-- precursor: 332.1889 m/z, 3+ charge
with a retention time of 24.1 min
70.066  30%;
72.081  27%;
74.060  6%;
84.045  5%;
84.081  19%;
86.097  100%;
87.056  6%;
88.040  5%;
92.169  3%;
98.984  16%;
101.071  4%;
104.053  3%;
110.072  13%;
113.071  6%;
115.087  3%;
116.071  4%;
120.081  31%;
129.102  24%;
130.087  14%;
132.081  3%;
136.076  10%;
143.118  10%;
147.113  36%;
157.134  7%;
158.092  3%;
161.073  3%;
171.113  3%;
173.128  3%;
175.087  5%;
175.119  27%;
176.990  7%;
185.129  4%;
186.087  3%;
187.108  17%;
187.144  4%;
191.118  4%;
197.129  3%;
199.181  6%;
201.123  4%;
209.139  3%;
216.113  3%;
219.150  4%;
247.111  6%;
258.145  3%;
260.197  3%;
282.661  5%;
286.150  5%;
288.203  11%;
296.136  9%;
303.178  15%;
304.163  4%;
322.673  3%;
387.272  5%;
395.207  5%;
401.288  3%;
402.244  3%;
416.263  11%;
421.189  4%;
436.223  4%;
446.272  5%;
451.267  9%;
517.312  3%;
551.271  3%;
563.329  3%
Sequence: SAHVPSLQR 99%
Modifications: none
Molecular formula: C42H71N15O13
Monoisotopic mass: 993.5356 Da
Precursor mass error: +9.3 ppm
Observed mass: 993.545 Da
Explained peaks: immonium P = 70.066, immonium V = 72.081, immonium Q-NH3 = 84.045, immonium L/I = 86.097, immonium Q = 101.071, immonium H = 110.072, y1-NH3+ = 158.092, y1+ = 175.119, y2-NH3+ = 286.150, b3+ = 296.136, y2+ = 303.178, b4+ = 395.207, y3+ = 416.263

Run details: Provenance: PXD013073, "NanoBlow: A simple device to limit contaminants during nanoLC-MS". Biological source: Mus musculus. Sample conditions: material: brain tryptic digest; dose: 100 ng peptide injected. The digestion used trypsin. Instrument: Q Exactive, HCD.